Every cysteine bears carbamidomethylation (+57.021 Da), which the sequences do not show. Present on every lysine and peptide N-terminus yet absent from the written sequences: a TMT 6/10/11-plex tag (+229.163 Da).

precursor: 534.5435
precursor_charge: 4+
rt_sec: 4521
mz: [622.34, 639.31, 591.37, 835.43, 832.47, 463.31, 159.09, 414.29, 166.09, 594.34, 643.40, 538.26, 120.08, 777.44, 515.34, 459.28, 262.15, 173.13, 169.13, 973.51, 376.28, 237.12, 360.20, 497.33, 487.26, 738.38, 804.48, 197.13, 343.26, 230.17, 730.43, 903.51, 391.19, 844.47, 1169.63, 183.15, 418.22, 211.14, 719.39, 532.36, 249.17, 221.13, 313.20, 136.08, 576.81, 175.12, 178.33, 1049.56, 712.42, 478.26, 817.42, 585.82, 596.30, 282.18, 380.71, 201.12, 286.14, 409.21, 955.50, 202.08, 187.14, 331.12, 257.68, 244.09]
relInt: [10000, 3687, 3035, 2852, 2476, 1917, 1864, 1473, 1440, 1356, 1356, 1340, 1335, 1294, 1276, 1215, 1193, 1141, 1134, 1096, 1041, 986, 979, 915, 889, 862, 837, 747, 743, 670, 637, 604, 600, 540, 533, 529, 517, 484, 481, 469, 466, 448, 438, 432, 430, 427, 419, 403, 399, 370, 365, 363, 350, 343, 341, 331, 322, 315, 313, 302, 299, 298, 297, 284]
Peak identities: 120.08 is Imm-F; 175.12 is y1; 230.17 is intact tag; 262.15 is y2; 331.12 is int SNE; 343.26 is b1; 391.19 is y3; 409.21 is y7-18(2+); 414.29 is b2; 418.22 is y7(2+); 497.33 is b3-18; 515.34 is b3; 538.26 is y4; 639.31 is y5; 643.40 is b4; 712.42 is b5-18; 730.43 is b5; 738.38 is y6; 817.42 is y7-18; 835.43 is y7; 844.47 is b6; 955.50 is b7-18; 973.51 is b7; 1049.56 is y9; 1169.63 is b9-18
Likeliest peptide: LATQSNEITIPVTFESR [99%]
Modified residues: only the fixed ones
Mass error: -1.1 ppm
Source protein: Heat shock protein beta-1 (HSPB1, P04792)
Neutral mass: 2134.145 Da

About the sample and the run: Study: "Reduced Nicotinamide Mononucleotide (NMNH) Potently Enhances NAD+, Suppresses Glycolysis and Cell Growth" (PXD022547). Taxonomy: Homo sapiens. Conditions of this sample: material: cultured cells. Proteolysis was carried out with trypsin. The peptide ions were fragmented by HCD; the mass spectrometer was Orbitrap Fusion Lumos.